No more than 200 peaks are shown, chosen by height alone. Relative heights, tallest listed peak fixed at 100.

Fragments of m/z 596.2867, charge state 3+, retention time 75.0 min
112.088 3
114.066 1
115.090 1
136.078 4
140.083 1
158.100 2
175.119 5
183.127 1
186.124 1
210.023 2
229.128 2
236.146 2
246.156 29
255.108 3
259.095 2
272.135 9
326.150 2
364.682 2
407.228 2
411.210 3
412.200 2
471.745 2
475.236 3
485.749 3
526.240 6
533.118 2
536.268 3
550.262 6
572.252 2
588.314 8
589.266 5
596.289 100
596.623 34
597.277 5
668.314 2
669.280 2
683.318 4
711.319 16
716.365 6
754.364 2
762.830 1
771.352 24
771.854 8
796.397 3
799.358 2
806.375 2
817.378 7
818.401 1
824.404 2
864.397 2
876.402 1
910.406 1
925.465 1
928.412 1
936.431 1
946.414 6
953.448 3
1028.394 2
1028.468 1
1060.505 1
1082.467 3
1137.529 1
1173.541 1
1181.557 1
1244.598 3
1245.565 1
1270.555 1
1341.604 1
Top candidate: RDRDANIEEVNNDAR
Conf.: 99%
Mods: none
Precursor mass error: +1.6 ppm
Intensity explained: 78%
Bonds covered: 10 of 14
Stretches of unproven order: R1-D2, R3-D4, N11-D13
What each peak is:
112.088: imm(R-NH3)
175.119: y1
229.128: y2-NH3
246.156: y2
255.108: b2-NH3
259.095: int. EE
272.135: b2
364.682: b6++
411.210: b3-NH3
526.240: b4-NH3
550.262: b9++
572.252: y5-NH3
589.266: y5
596.289: parent+++
596.623: parent+++ isotope
711.319: b6-NH3
762.830: b13-NH3++
771.352: b13++
771.854: b13++ isotope
799.358: y7-H2O
817.378: y7
824.404: b7-NH3
928.412: y8-H2O
946.414: y8
953.448: b8-NH3
1082.467: b9-NH3
1173.541: y10
1181.557: b10-NH3
1244.598: y11
1341.604: y12-H2O

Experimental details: The analysed material came from Arabidopsis thaliana. Sample conditions: material: seedlings, GFP immunoprecipitate; extract: anti-GFP co-immunoprecipitation. Digestion was done with trypsin. What were the spectra measured on? TripleTOF 5600.